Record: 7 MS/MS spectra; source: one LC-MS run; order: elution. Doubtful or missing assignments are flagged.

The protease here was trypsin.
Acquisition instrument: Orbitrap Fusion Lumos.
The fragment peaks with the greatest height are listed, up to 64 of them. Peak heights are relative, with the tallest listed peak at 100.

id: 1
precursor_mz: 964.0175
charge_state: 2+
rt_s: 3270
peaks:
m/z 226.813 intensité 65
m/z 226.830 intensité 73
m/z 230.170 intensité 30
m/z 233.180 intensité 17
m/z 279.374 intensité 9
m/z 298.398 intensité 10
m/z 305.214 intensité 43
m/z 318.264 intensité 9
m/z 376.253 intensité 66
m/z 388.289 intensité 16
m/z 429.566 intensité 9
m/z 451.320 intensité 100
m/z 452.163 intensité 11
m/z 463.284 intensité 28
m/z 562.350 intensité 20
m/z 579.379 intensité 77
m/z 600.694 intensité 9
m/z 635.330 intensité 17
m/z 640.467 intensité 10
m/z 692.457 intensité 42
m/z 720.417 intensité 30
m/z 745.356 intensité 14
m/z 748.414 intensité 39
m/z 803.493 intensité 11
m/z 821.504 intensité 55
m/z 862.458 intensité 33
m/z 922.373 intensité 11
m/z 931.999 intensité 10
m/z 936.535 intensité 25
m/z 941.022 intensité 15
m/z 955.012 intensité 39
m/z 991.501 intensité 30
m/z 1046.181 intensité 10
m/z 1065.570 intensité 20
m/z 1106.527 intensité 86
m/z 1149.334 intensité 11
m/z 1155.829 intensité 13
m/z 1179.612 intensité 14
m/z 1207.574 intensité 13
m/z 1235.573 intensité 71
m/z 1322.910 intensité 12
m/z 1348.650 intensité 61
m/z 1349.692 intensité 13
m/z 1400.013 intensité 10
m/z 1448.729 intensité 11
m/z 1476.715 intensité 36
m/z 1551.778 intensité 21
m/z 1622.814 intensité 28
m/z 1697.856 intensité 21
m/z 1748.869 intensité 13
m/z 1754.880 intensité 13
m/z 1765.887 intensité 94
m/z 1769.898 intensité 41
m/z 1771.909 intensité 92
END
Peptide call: [TMTpro]-ASS[Formyl]GLNEDEIQK[TMTpro]
Posterior probability: 85%
Could also be: none
Fragment annotation: y1 at 451.320 | b8 at 1106.527 | y2 at 579.379 | b9 at 1235.573 | b1 at 376.253 | b10 at 1348.650 | y4 at 821.504 | cleaved tag at 305.214 | y3 at 692.457 | b5 at 748.414 | precursor-18^2 at 955.012 | b11 at 1476.715 | b6 at 862.458 | a5 at 720.417 | b7 at 991.501 | b2 at 463.284 | y5 at 936.535 | y11 at 1551.778 | y2-17 at 562.350 | y6 at 1065.570 | b4 at 635.330 | y7 at 1179.612 | a9 at 1207.574 | y4-18 at 803.493

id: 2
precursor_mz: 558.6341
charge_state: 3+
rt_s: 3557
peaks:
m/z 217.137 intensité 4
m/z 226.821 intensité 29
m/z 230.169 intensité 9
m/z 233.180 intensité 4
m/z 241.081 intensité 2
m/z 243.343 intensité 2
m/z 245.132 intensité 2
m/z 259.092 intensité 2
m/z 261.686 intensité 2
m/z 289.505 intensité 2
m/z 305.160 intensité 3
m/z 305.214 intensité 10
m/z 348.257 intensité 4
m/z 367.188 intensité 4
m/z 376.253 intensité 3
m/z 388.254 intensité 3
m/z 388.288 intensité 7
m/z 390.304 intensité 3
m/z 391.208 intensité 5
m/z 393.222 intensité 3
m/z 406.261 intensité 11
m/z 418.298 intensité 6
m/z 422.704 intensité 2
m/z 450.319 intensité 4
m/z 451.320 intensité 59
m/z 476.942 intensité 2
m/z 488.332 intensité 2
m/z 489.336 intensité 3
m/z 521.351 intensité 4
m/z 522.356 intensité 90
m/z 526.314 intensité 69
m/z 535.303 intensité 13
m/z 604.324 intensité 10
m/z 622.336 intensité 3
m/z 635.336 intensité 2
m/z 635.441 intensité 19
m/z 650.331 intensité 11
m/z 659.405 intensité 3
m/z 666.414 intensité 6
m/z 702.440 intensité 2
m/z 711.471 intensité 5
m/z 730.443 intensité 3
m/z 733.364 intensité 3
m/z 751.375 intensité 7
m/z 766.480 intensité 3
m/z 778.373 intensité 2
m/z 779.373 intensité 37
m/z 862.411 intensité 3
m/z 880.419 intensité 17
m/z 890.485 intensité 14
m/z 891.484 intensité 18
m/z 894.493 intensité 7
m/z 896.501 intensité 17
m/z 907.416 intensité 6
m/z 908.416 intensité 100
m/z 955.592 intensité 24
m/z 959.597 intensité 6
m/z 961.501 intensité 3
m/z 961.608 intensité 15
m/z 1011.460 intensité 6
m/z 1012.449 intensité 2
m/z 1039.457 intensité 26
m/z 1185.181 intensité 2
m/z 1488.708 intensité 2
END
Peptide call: [TMTpro]-TES[Formyl]EEMLAK[TMTpro]
Posterior probability: 30%
Could also be: none
Fragment annotation: b5 at 908.416 | y2 at 522.356 | y1 at 451.320 | b4 at 779.373 | b6 at 1039.457 | y3 at 635.441 | a5 at 880.419 | b2 at 535.303 | b3 at 650.331 | b1 at 406.261 | cleaved tag at 305.214 | a4 at 751.375 | a6 at 1011.460 | internal ML-28 at 217.137 | y4 at 766.480 | a3 at 622.336 | internal EE at 259.092 | internal EE-18 at 241.081 | internal ML at 245.132

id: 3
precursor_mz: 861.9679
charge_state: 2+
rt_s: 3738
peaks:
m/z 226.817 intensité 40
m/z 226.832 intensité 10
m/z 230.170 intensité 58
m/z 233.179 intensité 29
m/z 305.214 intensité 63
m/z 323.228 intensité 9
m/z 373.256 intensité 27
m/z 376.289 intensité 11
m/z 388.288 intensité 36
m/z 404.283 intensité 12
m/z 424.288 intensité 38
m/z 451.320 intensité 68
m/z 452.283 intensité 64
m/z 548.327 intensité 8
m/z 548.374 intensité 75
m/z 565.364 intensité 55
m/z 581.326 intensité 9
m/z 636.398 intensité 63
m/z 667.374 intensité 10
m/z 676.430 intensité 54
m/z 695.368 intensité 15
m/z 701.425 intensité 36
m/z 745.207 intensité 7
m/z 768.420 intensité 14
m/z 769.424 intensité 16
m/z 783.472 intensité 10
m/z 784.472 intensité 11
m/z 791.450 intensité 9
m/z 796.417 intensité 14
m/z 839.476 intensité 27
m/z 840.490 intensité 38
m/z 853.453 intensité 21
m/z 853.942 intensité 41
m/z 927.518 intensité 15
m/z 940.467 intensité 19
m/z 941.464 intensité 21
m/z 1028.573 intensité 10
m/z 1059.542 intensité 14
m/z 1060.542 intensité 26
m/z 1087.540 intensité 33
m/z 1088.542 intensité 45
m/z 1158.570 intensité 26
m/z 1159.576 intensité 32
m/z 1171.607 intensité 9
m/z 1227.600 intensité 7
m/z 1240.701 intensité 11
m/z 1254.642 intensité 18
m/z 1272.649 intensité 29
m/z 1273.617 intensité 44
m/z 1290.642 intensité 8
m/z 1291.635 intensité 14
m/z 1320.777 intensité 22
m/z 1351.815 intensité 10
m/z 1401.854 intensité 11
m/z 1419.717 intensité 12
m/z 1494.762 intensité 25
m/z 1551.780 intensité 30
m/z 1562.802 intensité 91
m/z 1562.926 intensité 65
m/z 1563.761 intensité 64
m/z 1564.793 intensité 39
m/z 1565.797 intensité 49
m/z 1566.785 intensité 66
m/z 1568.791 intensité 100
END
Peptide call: [TMTpro]-FT[Formyl]NTSGFANK[TMTpro]
Posterior probability: 90%
Could also be: none
Fragment annotation: y1 at 451.320 | b1 at 452.283 | cleaved tag at 305.214 | y3 at 636.398 | y2 at 565.364 | a1 at 424.288 | y5 at 840.490 | b7 at 1087.540 | b8+i at 1159.576 | b8 at 1158.570 | b6+i at 941.464 | precursor-17^2 at 853.453 | b6 at 940.467 | y6 at 927.518 | b3 at 695.368 | a7 at 1059.542 | b4 at 796.417 | a4 at 768.420 | a3 at 667.374 | y7 at 1028.573 | y4 at 783.472 | b2 at 581.326

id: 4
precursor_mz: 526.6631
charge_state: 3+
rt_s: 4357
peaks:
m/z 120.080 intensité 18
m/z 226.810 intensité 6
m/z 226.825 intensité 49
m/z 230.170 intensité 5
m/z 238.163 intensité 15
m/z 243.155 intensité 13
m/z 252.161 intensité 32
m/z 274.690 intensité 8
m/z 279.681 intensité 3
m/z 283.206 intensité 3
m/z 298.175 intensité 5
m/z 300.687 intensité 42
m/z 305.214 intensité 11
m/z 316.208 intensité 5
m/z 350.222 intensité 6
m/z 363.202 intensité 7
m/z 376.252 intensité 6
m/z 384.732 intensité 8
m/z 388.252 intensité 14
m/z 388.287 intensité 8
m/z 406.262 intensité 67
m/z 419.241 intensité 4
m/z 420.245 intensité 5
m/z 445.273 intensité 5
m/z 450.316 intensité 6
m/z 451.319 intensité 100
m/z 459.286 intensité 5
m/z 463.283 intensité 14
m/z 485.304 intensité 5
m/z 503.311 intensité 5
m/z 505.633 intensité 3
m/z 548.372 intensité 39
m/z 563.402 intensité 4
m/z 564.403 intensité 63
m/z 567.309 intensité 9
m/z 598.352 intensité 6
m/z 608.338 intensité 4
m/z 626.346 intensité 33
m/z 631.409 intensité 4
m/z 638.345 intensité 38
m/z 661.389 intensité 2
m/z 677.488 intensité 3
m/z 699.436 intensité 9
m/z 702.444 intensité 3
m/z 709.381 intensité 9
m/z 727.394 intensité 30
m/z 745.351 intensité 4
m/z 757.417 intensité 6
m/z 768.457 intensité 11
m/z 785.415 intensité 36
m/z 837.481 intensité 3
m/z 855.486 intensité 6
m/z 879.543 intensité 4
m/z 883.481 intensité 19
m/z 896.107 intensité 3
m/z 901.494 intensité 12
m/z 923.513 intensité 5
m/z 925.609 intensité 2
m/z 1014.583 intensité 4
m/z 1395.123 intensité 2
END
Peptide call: [TMTpro]-TPPVSS[Formyl]LIK[TMTpro]
Posterior probability: 85%
Could also be: [TMTpro]-TPPVS[Formyl]SLIK[TMTpro] (prob. 5%)
These differ only in where the modification sits.
Fragment annotation, taking the likeliest candidate: y1 at 451.319 | b1 at 406.262 | y2 at 564.403 | b6-18 at 883.481 | y4-17^2 at 388.252 | b6 at 901.494 | b5-18 at 768.457 | cleaved tag at 305.214 | b4 at 699.436 | b2 at 503.311 | b2-18 at 485.304 | y5 at 879.543 | b7 at 1014.583 | y3 at 677.488

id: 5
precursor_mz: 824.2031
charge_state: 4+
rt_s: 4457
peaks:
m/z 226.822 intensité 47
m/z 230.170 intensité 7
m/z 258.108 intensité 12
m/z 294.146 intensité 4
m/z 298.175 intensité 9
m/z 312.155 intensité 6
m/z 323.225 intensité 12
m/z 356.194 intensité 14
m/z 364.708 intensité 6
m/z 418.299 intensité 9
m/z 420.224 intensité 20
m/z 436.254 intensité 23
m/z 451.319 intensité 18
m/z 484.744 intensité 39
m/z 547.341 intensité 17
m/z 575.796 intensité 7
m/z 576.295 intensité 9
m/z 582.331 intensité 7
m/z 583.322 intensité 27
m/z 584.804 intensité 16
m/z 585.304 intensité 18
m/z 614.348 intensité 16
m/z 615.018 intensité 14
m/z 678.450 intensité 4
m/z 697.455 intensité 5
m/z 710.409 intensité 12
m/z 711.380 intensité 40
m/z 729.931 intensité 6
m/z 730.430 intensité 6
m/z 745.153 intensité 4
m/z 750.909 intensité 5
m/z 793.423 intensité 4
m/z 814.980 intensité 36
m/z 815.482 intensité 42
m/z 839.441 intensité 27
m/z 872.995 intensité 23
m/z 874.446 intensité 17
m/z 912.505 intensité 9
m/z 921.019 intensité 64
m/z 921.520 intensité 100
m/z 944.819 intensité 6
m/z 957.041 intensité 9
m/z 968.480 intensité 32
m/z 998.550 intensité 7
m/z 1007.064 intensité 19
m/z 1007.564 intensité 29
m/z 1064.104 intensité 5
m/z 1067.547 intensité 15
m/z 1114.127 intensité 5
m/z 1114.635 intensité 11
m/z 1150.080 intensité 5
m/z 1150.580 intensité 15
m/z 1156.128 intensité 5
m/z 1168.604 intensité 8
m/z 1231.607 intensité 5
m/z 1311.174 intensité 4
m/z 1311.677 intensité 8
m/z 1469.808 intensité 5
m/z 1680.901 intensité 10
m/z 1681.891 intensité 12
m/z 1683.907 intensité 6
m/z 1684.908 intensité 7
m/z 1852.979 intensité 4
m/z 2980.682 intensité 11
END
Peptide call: [TMTpro]-MFQQEVTITAPN[Deamidated]GLHTRPAAQFVK[TMTpro]
Posterior probability: 99%
Could also be: none
Fragment annotation: y14^2+i at 921.520 | y14^2 at 921.019 | y12^2+i at 815.482 | b3 at 711.380 | y12^2 at 814.980 | b5 at 968.480 | y16^2+i at 1007.564 | b2 at 583.322 | b4 at 839.441 | b1 at 436.254 | y16^2 at 1007.064 | y1 at 451.319 | y14^3 at 614.348 | b7-18 at 1150.580 | b6 at 1067.547 | y18^2+i at 1114.635 | y14-17^2 at 912.505 | b7 at 1168.604 | y16-17^2 at 998.550 | y10^2+i at 730.430 | y10^2 at 729.931 | y3 at 697.455 | y18^2 at 1114.127

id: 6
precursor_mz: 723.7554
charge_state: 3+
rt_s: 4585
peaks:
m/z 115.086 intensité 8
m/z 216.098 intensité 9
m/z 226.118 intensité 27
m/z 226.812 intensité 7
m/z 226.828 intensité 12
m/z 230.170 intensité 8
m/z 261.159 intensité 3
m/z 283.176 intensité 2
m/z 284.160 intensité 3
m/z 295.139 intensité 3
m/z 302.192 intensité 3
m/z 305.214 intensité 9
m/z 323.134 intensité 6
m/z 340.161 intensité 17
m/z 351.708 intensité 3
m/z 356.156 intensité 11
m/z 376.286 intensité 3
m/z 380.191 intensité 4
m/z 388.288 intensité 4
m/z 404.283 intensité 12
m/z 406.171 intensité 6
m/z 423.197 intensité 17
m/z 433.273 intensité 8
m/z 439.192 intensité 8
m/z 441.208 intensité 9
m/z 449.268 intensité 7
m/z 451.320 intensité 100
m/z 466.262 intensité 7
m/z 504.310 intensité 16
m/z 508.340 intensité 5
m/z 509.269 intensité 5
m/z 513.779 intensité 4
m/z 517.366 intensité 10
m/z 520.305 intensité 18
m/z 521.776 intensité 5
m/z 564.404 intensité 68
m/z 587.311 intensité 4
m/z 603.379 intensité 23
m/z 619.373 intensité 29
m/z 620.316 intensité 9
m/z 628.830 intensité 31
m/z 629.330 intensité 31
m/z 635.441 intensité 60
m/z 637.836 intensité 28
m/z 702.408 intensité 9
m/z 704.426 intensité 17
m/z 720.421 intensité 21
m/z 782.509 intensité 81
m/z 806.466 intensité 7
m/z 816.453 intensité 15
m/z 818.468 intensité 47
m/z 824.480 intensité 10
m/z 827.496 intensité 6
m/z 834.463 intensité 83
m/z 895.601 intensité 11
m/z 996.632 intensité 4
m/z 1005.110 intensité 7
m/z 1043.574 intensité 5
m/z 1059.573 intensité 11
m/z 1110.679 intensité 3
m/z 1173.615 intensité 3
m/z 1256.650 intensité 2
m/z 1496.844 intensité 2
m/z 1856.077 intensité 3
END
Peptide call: no peptide assigned

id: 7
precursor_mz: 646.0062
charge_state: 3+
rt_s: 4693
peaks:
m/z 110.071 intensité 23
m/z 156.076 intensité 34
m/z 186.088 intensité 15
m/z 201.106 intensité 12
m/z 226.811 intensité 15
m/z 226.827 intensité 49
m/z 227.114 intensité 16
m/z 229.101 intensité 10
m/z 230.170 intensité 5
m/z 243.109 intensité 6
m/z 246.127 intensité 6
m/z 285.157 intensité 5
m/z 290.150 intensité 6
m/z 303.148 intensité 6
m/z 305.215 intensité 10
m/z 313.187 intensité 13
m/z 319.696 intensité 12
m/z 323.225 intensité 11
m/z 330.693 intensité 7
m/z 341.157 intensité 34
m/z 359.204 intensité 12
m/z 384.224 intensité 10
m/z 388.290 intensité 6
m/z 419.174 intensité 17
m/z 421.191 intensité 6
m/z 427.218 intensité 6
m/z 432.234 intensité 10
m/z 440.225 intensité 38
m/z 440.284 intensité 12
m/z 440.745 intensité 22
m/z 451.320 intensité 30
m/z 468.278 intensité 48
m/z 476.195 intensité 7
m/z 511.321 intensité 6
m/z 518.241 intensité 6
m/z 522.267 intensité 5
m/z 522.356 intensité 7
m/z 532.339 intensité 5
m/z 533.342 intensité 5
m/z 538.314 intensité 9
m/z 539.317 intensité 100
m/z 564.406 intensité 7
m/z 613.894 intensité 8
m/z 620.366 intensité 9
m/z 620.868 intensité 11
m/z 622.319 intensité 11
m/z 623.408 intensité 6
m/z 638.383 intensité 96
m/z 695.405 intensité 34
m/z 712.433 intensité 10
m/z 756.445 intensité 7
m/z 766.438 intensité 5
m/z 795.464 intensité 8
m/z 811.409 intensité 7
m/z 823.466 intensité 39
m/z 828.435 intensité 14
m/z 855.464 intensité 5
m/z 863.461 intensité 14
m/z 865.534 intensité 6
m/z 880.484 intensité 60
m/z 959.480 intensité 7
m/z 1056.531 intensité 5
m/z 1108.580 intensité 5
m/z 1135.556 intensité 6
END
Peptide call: [TMTpro]-YAVGQGPMW[Trp->Kynurenin]VVVNAH
Posterior probability: 85%
Could also be: none
Fragment annotation: b2 at 539.317 | b3 at 638.383 | b6 at 880.484 | b1 at 468.278 | b5 at 823.466 | y4 at 440.225 | b4 at 695.405 | y1 at 156.076 | y3 at 341.157 | Imm-H at 110.071 | internal PMW[Trp->Kynurenin] at 419.174 | y2 at 227.114 | internal GQ at 186.088 | b6-17 at 863.461 | y7 at 828.435 | internal VVN at 313.187 | internal PM-28 at 201.106 | a1 at 440.284 | internal VVNA at 384.224 | cleaved tag at 305.215 | internal PM at 229.101 | a5 at 795.464 | internal GPMW[Trp->Kynurenin] at 476.195 | y8 at 959.480 | y7-17 at 811.409 | internal GQG at 243.109 | a2 at 511.321 | internal MW[Trp->Kynurenin]V at 421.191 | internal PMW[Trp->Kynurenin]V at 518.241 | internal W[Trp->Kynurenin]V at 290.150 | internal VGQ at 285.157 | y9 at 1056.531 | b8 at 1108.580 | y5-17 at 522.267